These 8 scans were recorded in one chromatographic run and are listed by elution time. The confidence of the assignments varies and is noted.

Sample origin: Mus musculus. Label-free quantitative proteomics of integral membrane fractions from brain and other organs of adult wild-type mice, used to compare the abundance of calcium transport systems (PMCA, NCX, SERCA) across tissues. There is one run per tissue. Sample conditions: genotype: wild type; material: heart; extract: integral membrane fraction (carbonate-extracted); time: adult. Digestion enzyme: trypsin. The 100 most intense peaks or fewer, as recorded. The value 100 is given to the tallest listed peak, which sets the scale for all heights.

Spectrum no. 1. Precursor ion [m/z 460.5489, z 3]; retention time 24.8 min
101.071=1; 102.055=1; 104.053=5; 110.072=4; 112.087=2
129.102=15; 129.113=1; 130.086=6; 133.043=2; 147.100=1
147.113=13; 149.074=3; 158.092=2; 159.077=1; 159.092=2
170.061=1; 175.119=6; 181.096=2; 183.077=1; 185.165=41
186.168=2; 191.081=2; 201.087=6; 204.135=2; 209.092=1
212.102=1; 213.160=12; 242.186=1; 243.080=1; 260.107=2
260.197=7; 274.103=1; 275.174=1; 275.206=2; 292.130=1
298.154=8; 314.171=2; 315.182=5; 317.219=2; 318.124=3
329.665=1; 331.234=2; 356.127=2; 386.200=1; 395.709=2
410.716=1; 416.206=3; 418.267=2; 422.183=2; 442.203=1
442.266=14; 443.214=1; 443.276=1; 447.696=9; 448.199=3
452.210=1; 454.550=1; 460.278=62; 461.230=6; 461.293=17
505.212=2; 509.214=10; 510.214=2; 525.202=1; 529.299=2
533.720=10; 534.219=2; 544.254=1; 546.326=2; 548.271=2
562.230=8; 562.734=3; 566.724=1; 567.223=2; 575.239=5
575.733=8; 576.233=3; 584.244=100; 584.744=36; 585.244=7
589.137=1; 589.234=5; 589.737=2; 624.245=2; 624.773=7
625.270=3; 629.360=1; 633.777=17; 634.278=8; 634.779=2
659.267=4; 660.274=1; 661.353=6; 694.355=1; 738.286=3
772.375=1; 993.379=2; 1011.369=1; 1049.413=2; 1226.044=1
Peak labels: 175.119 y1, 422.183 y3, 509.214 y4, 624.245 y5, 738.286 y6, 447.696 y7(2+), 505.212 y8(2+), 533.720 y9(2+), 584.244 y10(2+), 633.777 y11(2+), 213.160 b2, 158.092 y1-NH3, 318.124 y2-NH3, 1049.413 y9-NH3, 525.202 y9-NH3(2+), 575.239 y10-H2O(2+), 575.733 y10-NH3(2+), 624.773 y11-H2O(2+), 185.165 a2, 454.550 precursor-H2O(3+), 159.077 internal-TG, 274.103 internal-TGD, 112.087 R-NH3 immonium, 129.113 R immonium, 133.043 C(cam) immonium, 186.168 a2 iso1, 448.199 y7(2+) iso1, 510.214 y4 iso1, 534.219 y9(2+) iso1, 576.233 y10-NH3(2+) iso1, 584.744 y10(2+) iso1, 585.244 y10(2+) iso2, 625.270 y11-H2O(2+) iso1, 634.278 y11(2+) iso1, 634.779 y11(2+) iso2
Best match: LVTGDRNN(+0.98)SSC(+57.02)R [good]; LVTGDRN(+0.98)NSSC(+57.02)R [speculative]
Elemental formula: C52H90N20O22S
Organism: Mus musculus

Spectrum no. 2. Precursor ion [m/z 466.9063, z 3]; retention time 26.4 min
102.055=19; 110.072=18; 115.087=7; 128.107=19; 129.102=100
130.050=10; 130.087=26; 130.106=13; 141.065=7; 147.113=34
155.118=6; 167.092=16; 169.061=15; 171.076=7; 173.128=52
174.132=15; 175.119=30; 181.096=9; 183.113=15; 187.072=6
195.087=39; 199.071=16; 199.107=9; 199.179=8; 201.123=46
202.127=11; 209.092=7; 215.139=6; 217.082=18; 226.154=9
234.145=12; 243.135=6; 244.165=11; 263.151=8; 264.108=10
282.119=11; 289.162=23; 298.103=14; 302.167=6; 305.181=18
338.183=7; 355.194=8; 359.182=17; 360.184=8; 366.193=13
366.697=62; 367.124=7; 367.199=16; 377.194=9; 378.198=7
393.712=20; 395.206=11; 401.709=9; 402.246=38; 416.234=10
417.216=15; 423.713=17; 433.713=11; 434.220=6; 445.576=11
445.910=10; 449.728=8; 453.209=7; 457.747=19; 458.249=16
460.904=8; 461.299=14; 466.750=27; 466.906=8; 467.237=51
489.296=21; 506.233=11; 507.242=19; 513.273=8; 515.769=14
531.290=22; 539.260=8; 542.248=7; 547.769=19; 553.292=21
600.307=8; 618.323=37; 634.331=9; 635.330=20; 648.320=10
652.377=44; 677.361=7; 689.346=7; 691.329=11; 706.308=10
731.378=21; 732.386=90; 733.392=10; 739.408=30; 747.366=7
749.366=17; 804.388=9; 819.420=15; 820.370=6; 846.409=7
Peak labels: 147.113 y1, 234.145 y2, 305.181 y3, 648.320 y6, 749.366 y7, 423.713 y8(2+), 416.234 b3, 553.292 b4, 433.713 b7(2+), 547.769 b9(2+), 129.102 y1-H2O, 130.087 y1-NH3, 539.260 b9-NH3(2+), 460.904 precursor-H2O(3+), 466.906 precursor(3+), 110.072 H immonium, 130.106 y1-H2O iso1
Best match: VMK(+57.02)HPTDLDASK [tentative]; VMKH(+57.02)PTDLDASK [speculative]; (+57.02)-VMKHPTDLDASK [speculative]

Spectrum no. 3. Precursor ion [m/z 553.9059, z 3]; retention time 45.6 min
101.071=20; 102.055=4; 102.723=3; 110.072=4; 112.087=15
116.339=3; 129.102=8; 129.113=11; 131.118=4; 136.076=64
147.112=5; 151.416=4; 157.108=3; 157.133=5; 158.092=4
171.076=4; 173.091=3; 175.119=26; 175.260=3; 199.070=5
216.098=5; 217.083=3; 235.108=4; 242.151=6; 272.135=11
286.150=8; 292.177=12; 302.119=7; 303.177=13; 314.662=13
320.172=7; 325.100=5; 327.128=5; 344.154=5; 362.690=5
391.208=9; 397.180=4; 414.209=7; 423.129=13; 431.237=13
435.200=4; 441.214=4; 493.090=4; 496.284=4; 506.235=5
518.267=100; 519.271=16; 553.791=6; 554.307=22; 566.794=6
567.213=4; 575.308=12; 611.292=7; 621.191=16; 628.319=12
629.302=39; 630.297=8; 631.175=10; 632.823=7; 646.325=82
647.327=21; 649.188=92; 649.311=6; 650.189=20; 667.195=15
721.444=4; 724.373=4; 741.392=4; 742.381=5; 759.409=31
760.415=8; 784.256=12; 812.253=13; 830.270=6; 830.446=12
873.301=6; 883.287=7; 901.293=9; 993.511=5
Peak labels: 175.119 y1, 303.177 y2, 431.237 y3, 518.267 y4, 646.325 y5, 759.409 y6, 830.446 y7, 993.511 y8, 575.308 y9(2+), 632.823 y10(2+), 667.195 b5, 901.293 b7, 157.108 y1-H2O, 158.092 y1-NH3, 286.150 y2-NH3, 414.209 y3-NH3, 628.319 y5-H2O, 629.302 y5-NH3, 314.662 y5-H2O(2+), 741.392 y6-H2O, 742.381 y6-NH3, 566.794 y9-NH3(2+), 493.090 b4-H2O, 649.188 b5-H2O, 325.100 b5-H2O(2+), 812.253 b6-H2O, 883.287 b7-H2O, 102.055 a1, 217.083 a2, 873.301 a7, 216.098 internal-QS, 235.108 internal-YA, 242.151 internal-LQ, 272.135 internal-DR, 292.177 internal-RY-CO, 320.172 internal-RY, 344.154 internal-QSQ, 391.208 internal-RYA, 423.129 internal-C(+47.98)DR, 435.200 internal-DRY, 506.235 internal-DRYA, 101.071 Q immonium, 112.087 R-NH3 immonium, 129.113 R immonium, 136.076 Y immonium, 519.271 y4 iso1, 647.327 y5 iso1, 650.189 b5-H2O iso1, 760.415 y6 iso1
Best match: EDC(+47.98)DRYALQSQQR [good]
Elemental formula: C64H102N22O28S
Organism: Mus musculus

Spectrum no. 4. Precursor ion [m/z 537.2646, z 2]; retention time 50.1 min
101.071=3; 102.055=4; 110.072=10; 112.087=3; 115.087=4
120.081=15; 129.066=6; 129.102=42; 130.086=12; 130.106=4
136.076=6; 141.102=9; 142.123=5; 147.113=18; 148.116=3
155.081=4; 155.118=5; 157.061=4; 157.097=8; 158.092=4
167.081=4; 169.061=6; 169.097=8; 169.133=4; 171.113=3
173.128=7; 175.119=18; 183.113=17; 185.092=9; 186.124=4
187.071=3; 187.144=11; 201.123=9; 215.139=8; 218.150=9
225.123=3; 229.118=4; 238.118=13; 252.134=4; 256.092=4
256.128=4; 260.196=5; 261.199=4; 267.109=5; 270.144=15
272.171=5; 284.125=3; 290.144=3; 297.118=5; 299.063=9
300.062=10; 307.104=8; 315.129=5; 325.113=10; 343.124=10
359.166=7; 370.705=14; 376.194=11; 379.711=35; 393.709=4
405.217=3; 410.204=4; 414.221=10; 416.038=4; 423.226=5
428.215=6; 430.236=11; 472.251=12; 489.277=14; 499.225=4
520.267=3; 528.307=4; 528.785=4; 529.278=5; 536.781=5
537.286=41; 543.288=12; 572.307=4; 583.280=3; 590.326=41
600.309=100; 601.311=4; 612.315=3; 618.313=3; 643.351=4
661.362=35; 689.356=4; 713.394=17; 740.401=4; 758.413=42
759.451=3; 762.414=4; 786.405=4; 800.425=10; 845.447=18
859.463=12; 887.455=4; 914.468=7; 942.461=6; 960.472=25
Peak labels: 175.119 y1, 359.166 y3, 472.251 y4, 543.288 y5, 600.309 y6, 713.394 y7, 800.425 y8, 887.455 y9, 187.071 b2, 158.092 y1-NH3, 583.280 y6-NH3, 169.061 b2-H2O, 256.092 b3-H2O, 343.124 b4-H2O, 102.055 a1, 112.087 R-NH3 immonium, 601.311 y6 iso1
Best match: EGSSIGAID(-18.01)SR [tentative]; EGSSIGAIDS(-18.01)R [speculative]
Organism: Mus musculus

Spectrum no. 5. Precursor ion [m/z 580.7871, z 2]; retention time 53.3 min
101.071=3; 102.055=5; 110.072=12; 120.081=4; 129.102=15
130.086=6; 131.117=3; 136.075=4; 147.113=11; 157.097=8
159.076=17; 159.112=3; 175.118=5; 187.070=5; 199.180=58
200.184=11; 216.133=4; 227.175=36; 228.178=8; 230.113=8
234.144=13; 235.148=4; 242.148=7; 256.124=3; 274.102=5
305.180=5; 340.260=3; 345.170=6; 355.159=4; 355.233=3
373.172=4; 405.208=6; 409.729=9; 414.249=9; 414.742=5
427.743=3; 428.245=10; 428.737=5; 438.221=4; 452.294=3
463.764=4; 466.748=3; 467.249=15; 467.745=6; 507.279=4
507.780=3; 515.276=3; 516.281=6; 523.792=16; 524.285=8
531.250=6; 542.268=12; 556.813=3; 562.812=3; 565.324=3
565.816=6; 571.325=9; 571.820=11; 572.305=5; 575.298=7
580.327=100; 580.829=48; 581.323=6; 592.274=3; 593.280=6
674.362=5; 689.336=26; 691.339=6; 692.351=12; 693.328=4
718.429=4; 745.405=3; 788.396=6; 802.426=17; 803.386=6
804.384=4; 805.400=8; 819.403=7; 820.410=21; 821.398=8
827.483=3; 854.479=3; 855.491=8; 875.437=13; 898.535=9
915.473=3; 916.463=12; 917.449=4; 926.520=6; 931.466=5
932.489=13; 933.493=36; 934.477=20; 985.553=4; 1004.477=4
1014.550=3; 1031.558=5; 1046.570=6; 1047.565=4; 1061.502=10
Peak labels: 175.118 y1, 405.208 y3, 542.268 y4, 689.336 y5, 345.170 y5(2+), 788.396 y6, 875.437 y7, 438.221 y7(2+), 1004.477 y8, 1061.502 y9, 531.250 y9(2+), 157.097 b2, 373.172 b4, 355.159 b4-H2O, 129.102 a2, 102.055 E immonium, 110.072 H immonium, 120.081 F immonium
Best match: VGESVFHT(+27.99)TR [tentative]; VGESVFHTT(+27.99)R [tentative]
Organism: Mus musculus

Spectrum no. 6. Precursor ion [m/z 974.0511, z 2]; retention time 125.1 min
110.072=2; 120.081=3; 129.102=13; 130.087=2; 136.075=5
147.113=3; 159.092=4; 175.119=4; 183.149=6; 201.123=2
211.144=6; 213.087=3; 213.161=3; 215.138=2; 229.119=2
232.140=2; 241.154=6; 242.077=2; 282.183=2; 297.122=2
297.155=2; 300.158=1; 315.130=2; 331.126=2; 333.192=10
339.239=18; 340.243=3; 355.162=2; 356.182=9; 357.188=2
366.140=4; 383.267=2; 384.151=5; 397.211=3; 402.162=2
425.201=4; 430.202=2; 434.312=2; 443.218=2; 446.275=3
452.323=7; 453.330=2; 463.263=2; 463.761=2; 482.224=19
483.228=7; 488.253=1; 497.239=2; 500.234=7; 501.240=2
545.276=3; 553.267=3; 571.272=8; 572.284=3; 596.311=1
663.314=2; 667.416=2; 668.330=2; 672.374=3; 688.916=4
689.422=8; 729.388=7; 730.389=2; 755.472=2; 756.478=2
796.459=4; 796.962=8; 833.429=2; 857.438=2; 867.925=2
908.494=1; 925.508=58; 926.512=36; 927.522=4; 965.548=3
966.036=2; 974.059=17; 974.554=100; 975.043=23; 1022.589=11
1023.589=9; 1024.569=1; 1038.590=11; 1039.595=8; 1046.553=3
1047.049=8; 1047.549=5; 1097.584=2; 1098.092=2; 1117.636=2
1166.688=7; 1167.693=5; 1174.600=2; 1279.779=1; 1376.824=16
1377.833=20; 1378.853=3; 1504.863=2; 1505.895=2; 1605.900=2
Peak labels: 175.119 y1, 232.140 y2, 446.275 y4, 672.374 y6, 729.388 y7, 925.508 y9, 463.263 y9(2+), 1038.590 y10, 1166.688 y11, 1279.779 y12, 1376.824 y13, 688.916 y13(2+), 1504.863 y15, 796.459 y16(2+), 241.154 b2, 356.182 b3, 443.218 b4, 500.234 b5, 571.272 b6, 668.330 b7, 1022.589 b10, 908.494 y9-NH3, 425.201 b4-H2O, 482.224 b5-H2O, 553.267 b6-H2O, 213.161 a2, 965.548 precursor-NH3(2+), 183.149 internal-PI-CO, 201.123 internal-LD-CO, 211.144 internal-PI, 215.138 internal-TL, 229.119 internal-LD, 282.183 internal-API, 331.126 internal-DSGA, 339.239 internal-PIK, 452.323 internal-PIKI, 340.243 internal-PIK iso1, 357.188 b3 iso1, 453.330 internal-PIKI iso1, 463.761 y9(2+) iso1, 483.228 b5-H2O iso1, 501.240 b5 iso1, 730.389 y7 iso1, 796.962 y16(2+) iso1, 926.512 y9 iso1, 927.522 y9 iso2, 1023.589 b10 iso1, 1039.595 y10 iso1, 1167.693 y11 iso1, 1377.833 y13 iso1
Best match: (+27.99)-VLDSGAPIKIPVGPETLGR [good]
Elemental formula: C87H147N23O27
Organism: Mus musculus

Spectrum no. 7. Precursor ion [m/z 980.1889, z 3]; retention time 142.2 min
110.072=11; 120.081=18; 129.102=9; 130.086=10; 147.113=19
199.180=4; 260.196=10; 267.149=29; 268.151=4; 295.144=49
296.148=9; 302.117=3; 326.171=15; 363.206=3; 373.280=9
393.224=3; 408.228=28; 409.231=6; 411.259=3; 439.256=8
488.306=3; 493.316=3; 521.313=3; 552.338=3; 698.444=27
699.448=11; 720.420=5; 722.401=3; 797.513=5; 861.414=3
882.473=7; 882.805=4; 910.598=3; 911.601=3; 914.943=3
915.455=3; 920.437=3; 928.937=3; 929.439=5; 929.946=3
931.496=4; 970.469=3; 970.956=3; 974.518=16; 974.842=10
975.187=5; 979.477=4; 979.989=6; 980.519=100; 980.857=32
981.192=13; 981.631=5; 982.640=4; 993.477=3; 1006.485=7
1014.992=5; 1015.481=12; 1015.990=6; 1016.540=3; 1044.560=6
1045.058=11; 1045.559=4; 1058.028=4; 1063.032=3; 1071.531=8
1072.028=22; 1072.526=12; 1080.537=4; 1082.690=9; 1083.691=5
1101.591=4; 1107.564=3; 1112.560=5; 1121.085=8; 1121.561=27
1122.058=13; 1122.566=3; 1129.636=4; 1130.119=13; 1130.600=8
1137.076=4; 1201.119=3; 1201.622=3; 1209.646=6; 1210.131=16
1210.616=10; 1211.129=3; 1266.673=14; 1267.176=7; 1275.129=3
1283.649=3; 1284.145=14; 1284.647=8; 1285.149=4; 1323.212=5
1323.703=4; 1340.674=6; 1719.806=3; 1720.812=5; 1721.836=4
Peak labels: no assignments
Best match: no reliable match

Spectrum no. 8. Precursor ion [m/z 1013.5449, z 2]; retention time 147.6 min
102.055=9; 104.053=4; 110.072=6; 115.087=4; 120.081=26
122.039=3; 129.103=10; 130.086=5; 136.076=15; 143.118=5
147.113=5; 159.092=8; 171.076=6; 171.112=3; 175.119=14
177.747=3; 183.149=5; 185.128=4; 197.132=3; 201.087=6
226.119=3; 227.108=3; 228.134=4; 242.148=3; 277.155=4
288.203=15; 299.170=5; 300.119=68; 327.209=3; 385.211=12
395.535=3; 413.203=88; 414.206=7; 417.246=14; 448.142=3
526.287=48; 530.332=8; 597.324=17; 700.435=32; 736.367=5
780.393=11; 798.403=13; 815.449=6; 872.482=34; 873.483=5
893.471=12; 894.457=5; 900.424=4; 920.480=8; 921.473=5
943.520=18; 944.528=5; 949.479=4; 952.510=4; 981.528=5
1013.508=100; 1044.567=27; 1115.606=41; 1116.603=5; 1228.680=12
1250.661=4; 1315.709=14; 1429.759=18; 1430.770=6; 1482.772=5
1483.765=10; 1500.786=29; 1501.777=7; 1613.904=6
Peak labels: 175.119 y1, 288.203 y2, 417.246 y3, 530.332 y4, 700.435 y6, 872.482 y8, 943.520 y9, 1044.567 y10, 1115.606 y11, 1228.680 y12, 1315.709 y13, 1429.759 y14, 171.076 b2, 300.119 b3, 413.203 b4, 526.287 b5, 597.324 b6, 798.403 b8, 1483.765 y15-NH3, 780.393 b8-H2O, 893.471 b9-H2O, 894.457 b9-NH3, 385.211 a4, 143.118 internal-GL-CO, 171.112 internal-GL, 185.128 internal-IA, 201.087 internal-AE, 299.170 internal-IAN, 102.055 E immonium, 414.206 b4 iso1, 873.483 y8 iso1, 944.528 y9 iso1, 1116.603 y11 iso1, 1430.770 y14 iso1
Best match: (+27.99)-AAELIANSLATAGDGLIELR [good]
Elemental formula: C87H148N24O31